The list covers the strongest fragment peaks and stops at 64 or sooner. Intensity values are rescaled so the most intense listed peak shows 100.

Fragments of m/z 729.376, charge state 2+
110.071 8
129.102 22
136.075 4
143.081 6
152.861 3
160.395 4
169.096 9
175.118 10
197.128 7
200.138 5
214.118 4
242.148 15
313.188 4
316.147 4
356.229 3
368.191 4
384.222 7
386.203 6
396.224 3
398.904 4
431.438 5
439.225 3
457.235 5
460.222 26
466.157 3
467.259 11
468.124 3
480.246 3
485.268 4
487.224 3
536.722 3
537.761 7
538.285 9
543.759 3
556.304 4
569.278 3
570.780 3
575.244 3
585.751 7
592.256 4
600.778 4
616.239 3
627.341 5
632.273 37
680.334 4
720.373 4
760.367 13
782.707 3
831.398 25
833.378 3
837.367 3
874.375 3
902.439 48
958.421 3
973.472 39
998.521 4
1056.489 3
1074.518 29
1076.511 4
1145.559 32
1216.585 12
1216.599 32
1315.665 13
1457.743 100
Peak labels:
mz,ion
175.118,y1 +R
460.222,y6
575.244,y7 +N[+0.9840]
632.273,y8 +G
760.367,y9 +K
831.398,y10 +A
902.439,y11 +A
973.472,y12 +A
1074.518,y13 +T
537.761,y13^2
1145.559,y14 +A
1216.599,y15 +A
1315.665,y16 +V
143.081,b2 +AA
242.148,b3 +V
313.188,b4 +A
384.222,b5 +A
485.268,b6 +T
556.304,b7 +A
627.341,b8 +A
998.521,b12
467.259,b6-H2O
356.229,a5
720.373,precursor-H2O^2
1457.743,precursor
200.138,AK internal
214.118,AAA internal
Putative peptide: AAVAATAAAKGN[+0.9840]GGGGGR
Confidence: confident, 99%
Modified residues: deamidation on N12 | Theoretical neutral mass: 1456.7383 Da | Bond coverage: 12 of 17 | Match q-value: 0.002

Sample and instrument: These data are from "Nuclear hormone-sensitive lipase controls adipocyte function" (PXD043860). Origin (species): Homo sapiens. Proteins were digested with trypsin. Analysis was carried out on Q Exactive. Where isotope peaks gave a fragment's charge, it was converted to its singly charged m/z.